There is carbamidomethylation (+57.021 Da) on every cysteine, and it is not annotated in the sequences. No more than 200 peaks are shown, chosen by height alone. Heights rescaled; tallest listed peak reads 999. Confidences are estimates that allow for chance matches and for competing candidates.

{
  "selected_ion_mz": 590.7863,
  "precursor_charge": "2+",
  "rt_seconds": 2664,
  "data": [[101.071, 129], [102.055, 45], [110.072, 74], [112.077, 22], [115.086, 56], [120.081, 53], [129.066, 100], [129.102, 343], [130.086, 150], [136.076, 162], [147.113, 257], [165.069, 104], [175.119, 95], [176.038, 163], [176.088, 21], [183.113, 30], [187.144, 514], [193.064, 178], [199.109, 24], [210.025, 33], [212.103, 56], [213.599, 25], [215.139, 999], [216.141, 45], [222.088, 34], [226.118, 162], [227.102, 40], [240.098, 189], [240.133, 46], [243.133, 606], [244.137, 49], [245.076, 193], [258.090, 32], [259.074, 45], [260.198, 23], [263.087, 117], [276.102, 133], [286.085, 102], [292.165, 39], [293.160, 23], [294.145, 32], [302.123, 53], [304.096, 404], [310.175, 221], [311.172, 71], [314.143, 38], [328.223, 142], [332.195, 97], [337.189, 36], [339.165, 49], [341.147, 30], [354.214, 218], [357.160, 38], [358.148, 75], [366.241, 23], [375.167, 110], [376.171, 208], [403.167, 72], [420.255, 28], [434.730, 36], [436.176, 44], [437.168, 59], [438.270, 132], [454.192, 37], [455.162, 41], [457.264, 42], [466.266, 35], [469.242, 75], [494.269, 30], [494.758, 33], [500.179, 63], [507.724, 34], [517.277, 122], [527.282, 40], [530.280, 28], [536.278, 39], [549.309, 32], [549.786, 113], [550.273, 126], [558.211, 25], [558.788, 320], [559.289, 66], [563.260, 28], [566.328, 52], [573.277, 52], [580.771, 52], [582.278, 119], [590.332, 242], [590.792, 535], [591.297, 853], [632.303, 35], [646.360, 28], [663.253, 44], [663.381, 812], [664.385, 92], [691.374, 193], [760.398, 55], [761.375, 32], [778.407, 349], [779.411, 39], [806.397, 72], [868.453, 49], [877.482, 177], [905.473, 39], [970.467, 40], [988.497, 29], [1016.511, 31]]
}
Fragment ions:
m/z 101.071: Q immonium
m/z 129.102: y1-H2O
m/z 130.086: y1-NH3
m/z 136.076: Y immonium
m/z 147.113: y1
m/z 176.038: b1
m/z 240.098: b2-CH4SO
m/z 276.102: a2
m/z 286.085: b2-H2O
m/z 292.165: y2-H2O
m/z 304.096: b2
m/z 310.175: y2
m/z 332.195: y5²⁺
m/z 339.165: b3-CH4SO
m/z 341.147: internal DPQ
m/z 354.214: internal PQK
m/z 375.167: a3
m/z 403.167: b3
m/z 438.270: y3
m/z 454.192: b4-CH4SO
m/z 469.242: internal DPQK
m/z 494.269: y8-H2O²⁺
m/z 494.758: y8-NH3²⁺
m/z 500.179: b4-H2O
m/z 517.277: internal PQKY
m/z 549.309: y4-NH3
m/z 558.788: prec-CH4SO²⁺
m/z 559.289: prec-CH4SO²⁺ isotope
m/z 566.328: y4
m/z 582.278: prec-NH3²⁺
m/z 646.360: y5-NH3
m/z 663.381: y5
m/z 664.385: y5 isotope
m/z 760.398: y6-H2O
m/z 761.375: y6-NH3
m/z 778.407: y6
m/z 779.411: y6 isotope
m/z 877.482: y7
m/z 970.467: b8-CH4SO
m/z 988.497: y8-NH3
First choice: (+27.99)-M(+15.99)QVDPQKYK
Reliability: very likely
Could also be: nothing close
Precursor error: -1.2 ppm; Intensity explained: 43%; Backbone bonds with an ion: 8 of 8; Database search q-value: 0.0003; Protein match: Solute carrier family 25 member 3 (Slc25a3, Q8VEM8); Protein positions: 88-96; Protein's organism: Mus musculus; Residues the ladder does not order: none

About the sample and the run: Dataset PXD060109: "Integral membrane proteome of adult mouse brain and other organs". Organism(s): Mus musculus. Conditions of this sample: genotype: wild type; material: heart; extract: integral membrane fraction (carbonate-extracted); time: adult. The digest was prepared with trypsin.